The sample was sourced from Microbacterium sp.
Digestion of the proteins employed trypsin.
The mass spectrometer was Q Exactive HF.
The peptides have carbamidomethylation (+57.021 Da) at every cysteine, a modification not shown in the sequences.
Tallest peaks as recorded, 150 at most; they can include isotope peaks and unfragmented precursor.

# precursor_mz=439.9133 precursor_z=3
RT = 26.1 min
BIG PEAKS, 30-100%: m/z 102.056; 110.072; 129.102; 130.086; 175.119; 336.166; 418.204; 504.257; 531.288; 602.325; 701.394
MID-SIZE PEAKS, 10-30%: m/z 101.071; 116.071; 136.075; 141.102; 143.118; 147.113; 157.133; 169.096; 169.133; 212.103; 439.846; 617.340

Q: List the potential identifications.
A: PTHPAIVALQDR (confident, 99%)

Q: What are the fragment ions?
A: 101.071 Imm-Q, 110.072 Imm-H, 141.102 int PA-CO, 169.096 int PA, 175.119 y(1), 336.166 b(3), 418.204 y(3), 504.257 b(5), 531.288 y(4), 602.325 y(5), 617.340 b(6), 701.394 y(6)

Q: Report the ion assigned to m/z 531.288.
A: Peak m/z 531.288 -> y(4): the last 4 residues (LQDR), charge 1+.